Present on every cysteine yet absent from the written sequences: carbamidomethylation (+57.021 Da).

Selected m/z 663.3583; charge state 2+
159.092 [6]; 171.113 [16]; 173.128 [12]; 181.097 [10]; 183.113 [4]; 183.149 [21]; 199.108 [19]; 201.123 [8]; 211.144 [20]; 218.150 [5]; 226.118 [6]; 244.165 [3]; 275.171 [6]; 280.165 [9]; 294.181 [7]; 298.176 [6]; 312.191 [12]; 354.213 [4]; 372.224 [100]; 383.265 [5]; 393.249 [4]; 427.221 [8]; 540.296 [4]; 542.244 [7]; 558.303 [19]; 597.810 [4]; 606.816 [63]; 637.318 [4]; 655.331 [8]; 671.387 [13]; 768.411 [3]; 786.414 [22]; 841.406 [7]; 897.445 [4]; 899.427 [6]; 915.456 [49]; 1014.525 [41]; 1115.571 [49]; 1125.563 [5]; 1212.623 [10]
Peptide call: LPTVEDLWPGAK - 0.99
Modified residues: none; Molecular formula: C62H96N14O18; Calculated monoisotopic mass: 1324.7027 Da; Mass error: -0.5 ppm; Explained intensity: 92%; Backbone bonds with an ion: 10 of 11; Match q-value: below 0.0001; From protein: NADH-quinone oxidoreductase subunit C/D 2 (nuoC2, O67335); Taxon: Aquifex aeolicus; Order taken from the database: A11-K12
Assignments: y2 = 218.150 | y3 = 275.171 | y4 = 372.224 | y5 = 558.303 | y6 = 671.387 | y7 = 786.414 | y8 = 915.456 | y9 = 1014.525 | y10 = 1115.571 | y11 = 1212.623 | y11²⁺ = 606.816 | b2 = 211.144 | b3 = 312.191 | b6 = 655.331 | b7 = 768.411 | y2-NH3 = 201.123 | y4-H2O = 354.213 | y8-H2O = 897.445 | y11-H2O²⁺ = 597.810 | b3-H2O = 294.181 | b4-H2O = 393.249 | b6-H2O = 637.318 | a2 = 183.149 | int PT-CO = 171.113 | int PT-H2O = 181.097 | int PT = 199.108 | int PGA = 226.118 | int PTV-H2O = 280.165 | int PTV = 298.176 | int PTVE = 427.221 | int PTVED = 542.244 | immonium W = 159.092

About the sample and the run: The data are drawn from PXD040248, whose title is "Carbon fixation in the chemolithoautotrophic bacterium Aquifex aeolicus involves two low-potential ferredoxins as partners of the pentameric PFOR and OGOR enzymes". The sample analysed here came from Aquifex aeolicus. Experimental condition: strain: VF5; material: cells; medium: SME mineral medium with thiosulfate under H2/CO2; time: late exponential phase; extract: total protein extract (5% SDS), S-Trap digestion. Digestion of the proteins employed trypsin. Setup: Q Exactive, HCD.